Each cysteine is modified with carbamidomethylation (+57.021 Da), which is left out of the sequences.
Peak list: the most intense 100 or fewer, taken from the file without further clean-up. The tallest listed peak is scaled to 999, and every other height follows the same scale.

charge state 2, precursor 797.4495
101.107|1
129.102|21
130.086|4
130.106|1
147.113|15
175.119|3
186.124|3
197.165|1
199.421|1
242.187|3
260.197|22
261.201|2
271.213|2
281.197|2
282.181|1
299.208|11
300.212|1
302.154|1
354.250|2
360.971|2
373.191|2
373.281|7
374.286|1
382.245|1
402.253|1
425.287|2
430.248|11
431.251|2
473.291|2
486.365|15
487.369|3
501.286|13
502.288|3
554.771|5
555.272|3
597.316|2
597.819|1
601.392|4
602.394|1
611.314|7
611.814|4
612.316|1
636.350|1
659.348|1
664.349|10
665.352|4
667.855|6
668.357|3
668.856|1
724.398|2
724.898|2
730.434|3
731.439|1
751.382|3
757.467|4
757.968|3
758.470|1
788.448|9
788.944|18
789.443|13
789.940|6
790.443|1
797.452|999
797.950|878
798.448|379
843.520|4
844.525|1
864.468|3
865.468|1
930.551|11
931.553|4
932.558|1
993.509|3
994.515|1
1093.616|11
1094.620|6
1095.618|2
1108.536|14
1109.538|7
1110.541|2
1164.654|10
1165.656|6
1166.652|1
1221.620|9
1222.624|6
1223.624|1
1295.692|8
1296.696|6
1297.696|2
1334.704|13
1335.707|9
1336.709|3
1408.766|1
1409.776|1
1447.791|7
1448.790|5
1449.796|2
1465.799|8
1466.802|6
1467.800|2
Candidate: KGIMAYSLEDLLLK - high
Modifications: none | Elemental formula: C73H124N16O21S | Theoretical neutral mass: 1592.8848 Da | Mass error: -0.2 ppm | Explained intensity: 99% | Bond coverage: 13 of 13 | Neutral mass: 1592.884 Da | Order not fixed by the main ion series: none
Matched peaks: 101.107 is a1+, 129.102 is y1-H2O+, 130.086 is y1-NH3+, 130.106 is y1-H2O+ iso1, 147.113 is y1+, 186.124 is b2+, 242.187 is y2-H2O+, 260.197 is y2+, 261.201 is y2+ iso1, 271.213 is a3+, 281.197 is b3-H2O+, 282.181 is b3-NH3+, 299.208 is b3+, 300.212 is b3+ iso1, 302.154 is int(GIM), 373.191 is int(GIMA), 373.281 is y3+, 374.286 is y3+ iso1, 402.253 is a4+, 430.248 is b4+, 431.251 is b4+ iso1, 473.291 is a5+, 486.365 is y4+, 487.369 is y4+ iso1, 501.286 is b5+, 502.288 is b5+ iso1, 554.771 is b10++, 555.272 is b10++ iso1, 601.392 is y5+, 602.394 is y5+ iso1, 611.314 is b11++, 611.814 is b11++ iso1, 612.316 is b11++ iso2, 636.350 is a6+, 659.348 is b12-NH3++, 664.349 is b6+, 665.352 is b6+ iso1, 667.855 is b12++, 668.357 is b12++ iso1, 668.856 is b12++ iso2, 724.398 is b13++, 724.898 is b13++ iso1, 730.434 is y6+, 731.439 is y6+ iso1, 751.382 is b7+, 788.448 is parent-H2O++, 788.944 is parent-NH3++, 789.443 is parent-NH3++ iso1, 789.940 is parent-NH3++ iso2, 790.443 is parent-NH3++ iso3, 797.452 is parent++, 797.950 is parent++ iso1, 798.448 is parent++ iso2, 843.520 is y7+, 844.525 is y7+ iso1, 864.468 is b8+, 865.468 is b8+ iso1, 930.551 is y8+, 931.553 is y8+ iso1, 932.558 is y8+ iso2, 993.509 is b9+, 994.515 is b9+ iso1, 1093.616 is y9+, 1094.620 is y9+ iso1, 1095.618 is y9+ iso2, 1108.536 is b10+, 1109.538 is b10+ iso1, 1110.541 is b10+ iso2, 1164.654 is y10+, 1165.656 is y10+ iso1, 1166.652 is y10+ iso2, 1221.620 is b11+, 1222.624 is b11+ iso1, 1223.624 is b11+ iso2, 1295.692 is y11+, 1296.696 is y11+ iso1, 1297.696 is y11+ iso2, 1334.704 is b12+, 1335.707 is b12+ iso1, 1336.709 is b12+ iso2, 1408.766 is y12+, 1409.776 is y12+ iso1, 1447.791 is b13+, 1448.790 is b13+ iso1, 1449.796 is b13+ iso2, 1465.799 is y13+, 1466.802 is y13+ iso1, 1467.800 is y13+ iso2

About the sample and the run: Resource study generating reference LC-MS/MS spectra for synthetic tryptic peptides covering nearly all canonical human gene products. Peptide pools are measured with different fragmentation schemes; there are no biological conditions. Sample details: run type: standard. Fragmentation | HCD. Sample: chemically synthesised peptides.